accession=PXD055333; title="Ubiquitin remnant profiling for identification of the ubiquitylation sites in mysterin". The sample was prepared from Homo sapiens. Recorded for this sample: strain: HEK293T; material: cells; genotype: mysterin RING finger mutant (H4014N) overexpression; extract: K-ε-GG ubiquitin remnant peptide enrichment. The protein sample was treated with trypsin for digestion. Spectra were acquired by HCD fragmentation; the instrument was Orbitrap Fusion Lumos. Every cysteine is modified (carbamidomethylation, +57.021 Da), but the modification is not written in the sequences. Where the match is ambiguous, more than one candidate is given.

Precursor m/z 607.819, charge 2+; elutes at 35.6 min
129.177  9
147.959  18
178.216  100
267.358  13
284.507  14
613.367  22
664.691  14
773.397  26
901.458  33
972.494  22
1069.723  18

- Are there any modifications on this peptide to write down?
  Reportable modification: yes; a diglycine remnant of ubiquitin on K1.

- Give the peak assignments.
  - 901.458: y7
- 773.397: y6
- 613.367: y5
- 972.494: y8

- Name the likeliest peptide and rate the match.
  K[+114.0429]AQCPIVER (0.99)

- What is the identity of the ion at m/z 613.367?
  You are looking at y5 at m/z 613.367, which corresponds to the last 5 residues (PIVER), charge 1+.

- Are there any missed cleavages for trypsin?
  None present.